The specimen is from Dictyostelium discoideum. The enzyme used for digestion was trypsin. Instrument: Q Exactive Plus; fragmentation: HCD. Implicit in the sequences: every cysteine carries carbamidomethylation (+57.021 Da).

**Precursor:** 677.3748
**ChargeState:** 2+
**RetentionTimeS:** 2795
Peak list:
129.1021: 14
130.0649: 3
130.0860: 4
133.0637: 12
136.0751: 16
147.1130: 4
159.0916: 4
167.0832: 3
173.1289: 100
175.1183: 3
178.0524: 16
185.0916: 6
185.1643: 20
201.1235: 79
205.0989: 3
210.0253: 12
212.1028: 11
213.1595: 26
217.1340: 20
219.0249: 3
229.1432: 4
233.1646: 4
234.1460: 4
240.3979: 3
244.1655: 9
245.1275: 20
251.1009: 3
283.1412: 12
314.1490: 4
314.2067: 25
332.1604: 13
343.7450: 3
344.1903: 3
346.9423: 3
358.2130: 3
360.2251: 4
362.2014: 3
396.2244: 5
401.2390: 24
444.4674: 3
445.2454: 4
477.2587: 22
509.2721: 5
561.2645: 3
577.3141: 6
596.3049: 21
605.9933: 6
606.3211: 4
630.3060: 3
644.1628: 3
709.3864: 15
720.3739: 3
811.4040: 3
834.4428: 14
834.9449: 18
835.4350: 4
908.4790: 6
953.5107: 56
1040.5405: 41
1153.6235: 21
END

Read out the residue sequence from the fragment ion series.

Neutral mass 1352.735 Da (precursor m/z 677.3748, 2+).

We read the y series from the C-terminus, starting from water plus a proton (19.018):
y1 147.1130: +128.0952 = K
y2 234.1460: +87.0330 = S
y3 362.2014: +128.0554 = Q
y4 509.2721: +147.0707 = F
y5 596.3049: +87.0328 = S
y6 709.3864: +113.0815 = L/I
y8 953.5107: +244.1243 = possibly F + P, or L/I + M (order not shown)
y9 1040.5405: +87.0298 = S
y10 1153.6235: +113.0830 = L/I
Gap between the last y ion and the whole peptide (MH+): 200.12 = possibly L/I + S, or T + V (order not shown)

We read the b series from the N-terminus, starting from a proton (1.007):
b2 201.1235: +200.1162 = possibly L/I + S, or T + V (order not shown)
b3 314.2067: +113.0832 = L/I
b4 401.2390: +87.0323 = S

That gives <gap 200.1162>LS<gap 244.1243>LSFQSK; these steps do not settle the rest. L stands for leucine or isoleucine, which have the same mass.

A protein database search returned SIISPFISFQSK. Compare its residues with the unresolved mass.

SI weighs 200.116, for the gap of 200.1162.
PF weighs 244.121, for the gap of 244.1243.
The peptide's calculated mass is 1352.734 Da.

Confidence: 0.99
Explained peaks: {"129.1021": "y1-H2O", "130.0860": "y1-NH3", "147.1130": "y1", "167.0832": "internal SP-H2O", "173.1289": "a2", "185.0916": "internal SP", "201.1235": "b2", "217.1340": "internal PF-CO", "234.1460": "y2", "245.1275": "internal PF", "314.1490": "internal SPF-H2O", "314.2067": "b3", "332.1604": "internal SPF", "344.1903": "y3-H2O", "358.2130": "internal PFI", "362.2014": "y3", "401.2390": "b4", "445.2454": "internal ISPF", "477.2587": "y8^2", "509.2721": "y4", "577.3141": "y10^2", "596.3049": "y5", "709.3864": "y6", "720.3739": "internal PFISFQ", "953.5107": "y8", "1040.5405": "y9", "1153.6235": "y10"}